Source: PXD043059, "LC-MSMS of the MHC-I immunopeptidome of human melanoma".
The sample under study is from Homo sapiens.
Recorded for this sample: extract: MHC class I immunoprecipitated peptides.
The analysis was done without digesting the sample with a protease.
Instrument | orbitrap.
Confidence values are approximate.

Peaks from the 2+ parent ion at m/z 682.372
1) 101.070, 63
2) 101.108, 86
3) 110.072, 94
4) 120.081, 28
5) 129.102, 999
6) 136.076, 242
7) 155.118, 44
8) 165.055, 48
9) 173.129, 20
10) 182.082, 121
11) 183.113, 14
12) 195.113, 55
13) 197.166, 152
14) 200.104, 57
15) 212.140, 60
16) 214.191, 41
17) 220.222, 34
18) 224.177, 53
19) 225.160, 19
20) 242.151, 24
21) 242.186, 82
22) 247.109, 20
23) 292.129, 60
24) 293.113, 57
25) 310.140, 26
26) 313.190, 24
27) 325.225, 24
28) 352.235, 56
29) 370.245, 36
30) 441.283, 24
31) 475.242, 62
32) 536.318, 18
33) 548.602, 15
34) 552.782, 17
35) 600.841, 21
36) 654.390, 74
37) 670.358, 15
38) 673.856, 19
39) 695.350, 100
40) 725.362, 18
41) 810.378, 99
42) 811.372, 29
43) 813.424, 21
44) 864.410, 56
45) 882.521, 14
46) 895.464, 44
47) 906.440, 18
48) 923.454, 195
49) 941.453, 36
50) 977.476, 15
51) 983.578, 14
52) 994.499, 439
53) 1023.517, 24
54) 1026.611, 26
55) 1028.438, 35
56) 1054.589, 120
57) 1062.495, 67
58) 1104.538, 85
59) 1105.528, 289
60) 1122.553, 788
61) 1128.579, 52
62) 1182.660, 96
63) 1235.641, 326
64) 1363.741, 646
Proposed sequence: KIQALDRGTAQY - confident
Mods: none
Calculated mass: 1362.7256 Da
Intensity explained: 64%
Bond coverage: 9 of 11
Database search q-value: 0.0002
Source protein: Cathepsin F (CTSF, Q9UBX1)
Protein positions: 220-231
Observed mass: 1362.729 Da
Peak labels: 101.07 -> imm(Q); 101.11 -> a1; 136.08 -> imm(Y); 182.08 -> y1; 200.10 -> internal QA; 214.19 -> a2; 224.18 -> b2-H2O; 225.16 -> b2-NH3; 242.15 -> internal IQ; 242.19 -> b2; 292.13 -> y2-H2O; 293.11 -> y2-NH3; 310.14 -> y2; 313.19 -> internal IQA; 352.24 -> b3-H2O; 370.25 -> b3; 441.28 -> b4; 552.78 -> y10-H2O(2+); 673.86 -> precursor-NH3(2+); 695.35 -> y6; 810.38 -> y7; 882.52 -> b8; 906.44 -> y8-NH3; 923.45 -> y8; 977.48 -> y9-NH3; 994.50 -> y9; 1104.54 -> y10-H2O; 1105.53 -> y10-NH3; 1122.55 -> y10; 1182.66 -> b11; 1235.64 -> y11; 1363.74 -> precursor